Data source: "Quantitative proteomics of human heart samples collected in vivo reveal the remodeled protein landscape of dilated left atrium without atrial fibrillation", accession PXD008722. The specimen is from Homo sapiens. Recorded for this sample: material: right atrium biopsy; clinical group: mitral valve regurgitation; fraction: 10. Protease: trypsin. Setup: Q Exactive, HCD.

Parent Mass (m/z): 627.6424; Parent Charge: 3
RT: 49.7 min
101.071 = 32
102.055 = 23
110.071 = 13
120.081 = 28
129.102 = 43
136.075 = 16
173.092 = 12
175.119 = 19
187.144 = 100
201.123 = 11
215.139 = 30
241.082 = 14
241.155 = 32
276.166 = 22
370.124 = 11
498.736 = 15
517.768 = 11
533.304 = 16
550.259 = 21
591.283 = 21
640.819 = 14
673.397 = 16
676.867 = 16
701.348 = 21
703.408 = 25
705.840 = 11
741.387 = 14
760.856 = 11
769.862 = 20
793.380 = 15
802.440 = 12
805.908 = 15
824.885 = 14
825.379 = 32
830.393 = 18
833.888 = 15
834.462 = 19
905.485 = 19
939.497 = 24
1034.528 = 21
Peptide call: TLQEEVM[+15.9949]EAMGIKETR
Posterior probability: 99%
Also possible: none close
Modifications: oxidation on M7
Molecular formula: C77H133N21O29S2
Calculated monoisotopic mass: 1879.9019 Da
Mass error: +1.8 ppm
Share of listed intensity explained: 53%
Bonds covered: 10 of 15
Protein: Large ribosomal subunit protein uL24m (MRPL24, Q96A35)
Residues: 193-208
Order taken from the database: T1-L2, A9-M10, G11-I12, K13-E14
Interpreted peaks: 101.07 is imm(Q), 102.06 is imm(E), 175.12 is y1, 187.14 is a2, 215.14 is b2, 276.17 is y2, 517.77 is y9^2, 533.30 is y4, 591.28 is y10^2, 640.82 is y11^2, 703.41 is y6, 760.86 is y13-18^2, 769.86 is y13^2, 824.89 is y14-18^2, 825.38 is y14-17^2, 833.89 is y14^2, 905.49 is y8, 1034.53 is y9